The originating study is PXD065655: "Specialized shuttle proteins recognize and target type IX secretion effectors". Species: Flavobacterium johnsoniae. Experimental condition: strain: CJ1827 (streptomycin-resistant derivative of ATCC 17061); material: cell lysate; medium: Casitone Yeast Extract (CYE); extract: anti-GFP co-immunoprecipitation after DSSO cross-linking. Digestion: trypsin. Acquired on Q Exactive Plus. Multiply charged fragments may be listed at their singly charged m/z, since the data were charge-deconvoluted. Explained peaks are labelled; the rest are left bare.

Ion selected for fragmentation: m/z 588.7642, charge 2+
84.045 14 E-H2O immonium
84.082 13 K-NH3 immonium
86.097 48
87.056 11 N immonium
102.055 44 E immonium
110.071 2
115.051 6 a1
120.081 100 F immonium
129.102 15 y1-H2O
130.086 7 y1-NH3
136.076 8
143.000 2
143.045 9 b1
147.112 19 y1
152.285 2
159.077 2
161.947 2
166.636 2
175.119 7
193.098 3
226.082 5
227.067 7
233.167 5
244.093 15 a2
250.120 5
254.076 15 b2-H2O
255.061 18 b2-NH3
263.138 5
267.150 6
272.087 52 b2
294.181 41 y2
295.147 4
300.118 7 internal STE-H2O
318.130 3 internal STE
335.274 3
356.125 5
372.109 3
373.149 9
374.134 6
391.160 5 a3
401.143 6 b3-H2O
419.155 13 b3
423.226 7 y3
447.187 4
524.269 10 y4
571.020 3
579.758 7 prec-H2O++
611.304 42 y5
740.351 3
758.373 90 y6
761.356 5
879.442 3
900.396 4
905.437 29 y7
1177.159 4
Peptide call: (+27.99)-NEFFSTEFK, medium